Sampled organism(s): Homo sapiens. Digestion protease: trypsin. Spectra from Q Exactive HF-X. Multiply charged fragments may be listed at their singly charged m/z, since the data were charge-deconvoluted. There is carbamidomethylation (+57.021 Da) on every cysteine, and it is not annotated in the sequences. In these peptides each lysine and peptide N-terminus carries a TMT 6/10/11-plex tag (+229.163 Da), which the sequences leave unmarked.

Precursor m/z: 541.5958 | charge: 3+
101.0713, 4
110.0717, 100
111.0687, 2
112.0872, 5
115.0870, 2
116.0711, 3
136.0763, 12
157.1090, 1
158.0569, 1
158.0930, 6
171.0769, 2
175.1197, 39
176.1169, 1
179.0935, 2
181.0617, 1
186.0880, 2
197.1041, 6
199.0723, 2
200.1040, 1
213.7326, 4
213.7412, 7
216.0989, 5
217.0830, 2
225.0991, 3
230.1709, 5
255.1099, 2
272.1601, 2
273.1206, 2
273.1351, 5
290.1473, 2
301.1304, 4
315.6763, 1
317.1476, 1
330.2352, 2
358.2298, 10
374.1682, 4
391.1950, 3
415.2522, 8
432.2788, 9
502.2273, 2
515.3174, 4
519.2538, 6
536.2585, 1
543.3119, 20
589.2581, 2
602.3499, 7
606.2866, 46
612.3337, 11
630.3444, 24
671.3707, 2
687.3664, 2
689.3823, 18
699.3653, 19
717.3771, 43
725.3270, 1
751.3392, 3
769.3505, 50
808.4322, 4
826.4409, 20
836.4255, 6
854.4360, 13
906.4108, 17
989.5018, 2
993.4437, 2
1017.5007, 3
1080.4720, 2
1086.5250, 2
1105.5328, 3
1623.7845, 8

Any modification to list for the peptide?
No, none to report.

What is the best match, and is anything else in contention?
QGQSSHYSQTDR (confident)

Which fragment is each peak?
110.0717 (imm. H); 769.3505 (y6+); 606.2866 (y5+); 717.3771 (b5+); 175.1197 (y1+); 630.3444 (b4+); 543.3119 (b3+); 826.4409 (a6+); 699.3653 (b5-H2O+); 689.3823 (a5+); 906.4108 (y7+); 854.4360 (b6+); 136.0763 (imm. Y); 612.3337 (b4-H2O+); 358.2298 (b1+); 415.2522 (b2+); 602.3499 (a4+); 519.2538 (y4+); 836.4255 (b6-H2O+); 158.0930 (y1-NH3+); 197.1041 (int. SH-CO); 112.0872 (imm. R-NH3); 216.0989 (int. QS); 273.1351 (int. HY-CO); 230.1709 (cleaved tag); 515.3174 (a3+); 101.0713 (imm. Q); 374.1682 (y3-NH3+); 301.1304 (int. HY); 751.3392 (y6-H2O+); 225.0991 (int. SH); 391.1950 (y3+); 1017.5007 (b7+); 273.1206 (y2-NH3+); 1086.5250 (b8-H2O+); 290.1473 (y2+); 993.4437 (y8+); 989.5018 (a7+); 1080.4720 (y9+); 502.2273 (y4-NH3+); 217.0830 (int. TD); 186.0880 (int. GQ); 199.0723 (int. TD-H2O); 330.2352 (a1+); 589.2581 (y5-NH3+); 157.1090 (y1-H2O+); 317.1476 (int. SQT)

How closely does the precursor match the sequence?
Using the theoretical m/z of 541.5955, one obtains an error of +0.5 ppm.

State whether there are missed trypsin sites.
None were missed.

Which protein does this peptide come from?
Repetin (RPTN, Q6XPR3), residues 313 to 324.